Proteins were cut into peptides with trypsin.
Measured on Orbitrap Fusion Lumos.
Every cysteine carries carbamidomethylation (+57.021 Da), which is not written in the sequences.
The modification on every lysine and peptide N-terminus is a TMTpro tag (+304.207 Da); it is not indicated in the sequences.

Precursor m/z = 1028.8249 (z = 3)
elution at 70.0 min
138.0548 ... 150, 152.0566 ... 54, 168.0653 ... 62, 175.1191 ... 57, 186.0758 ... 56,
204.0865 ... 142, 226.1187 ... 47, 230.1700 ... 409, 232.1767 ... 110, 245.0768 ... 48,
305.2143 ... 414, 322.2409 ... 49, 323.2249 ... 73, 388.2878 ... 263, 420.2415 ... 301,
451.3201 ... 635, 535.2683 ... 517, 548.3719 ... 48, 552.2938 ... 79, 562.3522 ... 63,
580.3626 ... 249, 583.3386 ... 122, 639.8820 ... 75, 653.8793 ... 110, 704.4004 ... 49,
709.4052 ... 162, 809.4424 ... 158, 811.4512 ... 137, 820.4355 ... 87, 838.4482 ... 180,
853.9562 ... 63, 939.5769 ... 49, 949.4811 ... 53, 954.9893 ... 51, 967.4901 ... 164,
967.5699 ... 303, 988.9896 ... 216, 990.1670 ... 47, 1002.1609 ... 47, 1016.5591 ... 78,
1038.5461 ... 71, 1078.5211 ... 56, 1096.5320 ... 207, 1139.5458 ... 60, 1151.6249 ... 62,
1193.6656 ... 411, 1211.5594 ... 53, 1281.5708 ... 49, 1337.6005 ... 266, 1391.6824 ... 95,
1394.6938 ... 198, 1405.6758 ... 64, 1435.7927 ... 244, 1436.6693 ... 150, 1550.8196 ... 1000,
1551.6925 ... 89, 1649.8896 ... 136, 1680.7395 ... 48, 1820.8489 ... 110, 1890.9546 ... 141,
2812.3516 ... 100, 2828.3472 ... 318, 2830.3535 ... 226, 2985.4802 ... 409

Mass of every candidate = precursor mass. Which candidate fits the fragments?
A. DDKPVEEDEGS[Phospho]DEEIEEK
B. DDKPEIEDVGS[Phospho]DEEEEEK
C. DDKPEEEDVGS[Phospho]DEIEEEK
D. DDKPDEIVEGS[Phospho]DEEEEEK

The answer is B. The counts of b and y ions that match are 6 for A, 16 for B, 8 for C and 12 for D.

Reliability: near certain
Identified fragments: 245.0768 (internal ED); 305.2143 (cleaved tag); 420.2415 (b1); 451.3201 (y1); 535.2683 (b2); 562.3522 (y2-H2O); 580.3626 (y2); 653.8793 (b6(2+)); 709.4052 (y3); 820.4355 (y4-H2O); 838.4482 (y4); 853.9562 (b10(2+)); 939.5769 (a3); 949.4811 (y5-H2O); 967.4901 (y5); 967.5699 (b3); 1078.5211 (y6-H2O); 1096.5320 (y6); 1139.5458 (b15-H3PO4(2+)); 1193.6656 (b5); 1211.5594 (y7); 1337.6005 (y9-H3PO4); 1435.7927 (b7); 1436.6693 (y10-H3PO4); 1550.8196 (b8); 1551.6925 (y11-H3PO4); 1649.8896 (b9); 1680.7395 (y12-H3PO4); 1890.9546 (b12-H3PO4)